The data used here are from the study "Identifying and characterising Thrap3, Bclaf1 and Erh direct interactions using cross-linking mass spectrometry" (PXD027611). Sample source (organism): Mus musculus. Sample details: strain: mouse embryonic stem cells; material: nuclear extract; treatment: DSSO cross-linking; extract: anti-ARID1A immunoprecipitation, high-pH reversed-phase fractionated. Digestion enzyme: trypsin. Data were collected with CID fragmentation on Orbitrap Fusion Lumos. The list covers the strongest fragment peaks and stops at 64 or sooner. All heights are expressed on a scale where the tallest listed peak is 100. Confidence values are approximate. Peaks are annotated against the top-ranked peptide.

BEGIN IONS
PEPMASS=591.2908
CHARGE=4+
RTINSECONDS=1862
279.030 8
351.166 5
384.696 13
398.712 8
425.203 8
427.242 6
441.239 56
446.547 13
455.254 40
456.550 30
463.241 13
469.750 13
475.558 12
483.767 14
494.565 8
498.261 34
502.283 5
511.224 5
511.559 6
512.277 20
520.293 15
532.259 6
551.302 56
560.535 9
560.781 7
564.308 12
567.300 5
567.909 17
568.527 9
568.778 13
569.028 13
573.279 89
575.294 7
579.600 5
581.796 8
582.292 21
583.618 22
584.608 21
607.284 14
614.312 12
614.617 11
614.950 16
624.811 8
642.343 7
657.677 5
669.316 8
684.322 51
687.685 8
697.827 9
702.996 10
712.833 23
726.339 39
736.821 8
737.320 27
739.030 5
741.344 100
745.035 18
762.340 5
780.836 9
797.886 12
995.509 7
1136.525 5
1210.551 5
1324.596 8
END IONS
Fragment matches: {"b8^2": 384.696, "b9^2": 441.239, "y14^3": 456.550, "b10^2": 469.750, "y15^3": 475.558, "y16^3": 494.565, "b11^2": 498.261, "y17^3": 532.259, "b13^2": 575.294, "y19^3": 583.618, "y12^2": 607.284, "b6": 614.312, "y14^2": 684.322, "y23^3": 702.996, "y15^2": 712.833, "y16^2": 741.344, "y17^2": 797.886, "b11": 995.509}
Peptide: VRPGGM[Oxidation]PGLGGPGPGPGASEDRDGR 0.65; alternatively VRP[Oxidation]GGMPGLGGPGPGPGASEDRDGR 0.25
Too few site-determining ions to place the modification firmly.
From protein: SR-related and CTD-associated factor 4 (Scaf4, Q7TSH6) | Residues: 955-979